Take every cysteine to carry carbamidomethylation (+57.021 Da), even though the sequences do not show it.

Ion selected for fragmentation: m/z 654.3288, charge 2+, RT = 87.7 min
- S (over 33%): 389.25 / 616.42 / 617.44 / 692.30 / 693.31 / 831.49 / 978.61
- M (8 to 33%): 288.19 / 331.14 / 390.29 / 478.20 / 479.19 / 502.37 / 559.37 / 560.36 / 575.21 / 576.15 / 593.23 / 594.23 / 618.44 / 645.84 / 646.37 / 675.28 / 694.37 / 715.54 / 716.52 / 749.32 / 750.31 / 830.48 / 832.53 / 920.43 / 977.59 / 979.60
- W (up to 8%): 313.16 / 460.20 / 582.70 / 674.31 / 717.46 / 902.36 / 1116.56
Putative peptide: SGGEFDVGGLTIR (secure)
PTMs: none; Molecular formula: C56H90N16O20; Error: -6.6 ppm; Explained intensity: 45%; Bonds covered: 9 of 12; Protein's organism: Prymnesium parvum; Observed mass: 1306.643 Da; Residues whose order the peaks leave open: S1-G2, G3-E4, I12-R13
Ions assigned: 288.19 [y2], 313.16 [b4-18], 331.14 [b4], 389.25 [y3], 460.20 [b5-18], 478.20 [b5], 502.37 [y4], 559.37 [y5], 575.21 [b6-18], 582.70 [y11^2+], 593.23 [b6], 616.42 [y6], 674.31 [b7-18], 692.30 [b7], 715.54 [y7], 749.32 [b8], 830.48 [y8], 902.36 [b10-17], 977.59 [y9], 1116.56 [b12-17]

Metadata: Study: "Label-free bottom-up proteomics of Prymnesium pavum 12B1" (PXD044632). organism=Prymnesium parvum. Experimental condition: strain: 12B1; material: lyophilized cell pellet; extract: tryptic peptides (urea/SDS lysate). The digestion used trypsin. Measured on Orbitrap Fusion (CID). Fragments were measured at unit resolution, so match them within 0.5 m/z.